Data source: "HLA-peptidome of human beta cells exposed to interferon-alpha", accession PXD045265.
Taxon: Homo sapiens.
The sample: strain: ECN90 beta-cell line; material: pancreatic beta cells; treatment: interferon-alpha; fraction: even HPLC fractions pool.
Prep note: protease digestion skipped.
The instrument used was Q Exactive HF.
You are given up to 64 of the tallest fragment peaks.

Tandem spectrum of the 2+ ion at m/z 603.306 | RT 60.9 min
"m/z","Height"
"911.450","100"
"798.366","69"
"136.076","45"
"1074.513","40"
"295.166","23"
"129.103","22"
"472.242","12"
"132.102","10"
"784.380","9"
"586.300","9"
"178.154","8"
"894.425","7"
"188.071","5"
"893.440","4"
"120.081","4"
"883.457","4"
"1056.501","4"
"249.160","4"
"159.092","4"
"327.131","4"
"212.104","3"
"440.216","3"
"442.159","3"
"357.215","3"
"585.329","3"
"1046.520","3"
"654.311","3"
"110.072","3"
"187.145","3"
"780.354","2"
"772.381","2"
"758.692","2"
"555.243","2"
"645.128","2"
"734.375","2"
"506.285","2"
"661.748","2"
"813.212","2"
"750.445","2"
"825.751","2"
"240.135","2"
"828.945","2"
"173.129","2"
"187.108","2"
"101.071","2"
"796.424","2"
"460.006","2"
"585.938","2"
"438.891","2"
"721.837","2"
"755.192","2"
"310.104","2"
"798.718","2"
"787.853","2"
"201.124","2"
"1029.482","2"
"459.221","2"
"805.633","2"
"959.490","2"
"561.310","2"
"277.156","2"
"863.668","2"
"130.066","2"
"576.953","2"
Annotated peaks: {"132.10": "y_1", "295.17": "y_2", "734.38": "y_6", "357.22": "b_3", "472.24": "b_4", "798.37": "b_7", "911.45": "b_8", "1074.51": "b_9", "277.16": "y_2-18", "240.14": "b_2-18", "780.35": "b_7-18", "893.44": "b_8-18", "894.43": "b_8-17", "1056.50": "b_9-18", "883.46": "a_8", "1046.52": "a_9", "212.10": "internal PN", "327.13": "internal DPN", "440.22": "internal PNDL", "442.16": "internal DPND", "136.08": "imm Y"}
Likeliest peptide: KEVDPNDLYI (confidence 99%)
Modified residues: none | Formula: C54H84N12O19 | Share of listed intensity explained: 72% | Bond coverage: 5 of 9 | From protein: SUN domain-containing ossification factor (SUCO, Q9UBS9) | Protein positions: 1087-1096 | Neutral mass: 1204.597 Da | Residues the ladder does not order: K1-V3, P5-D7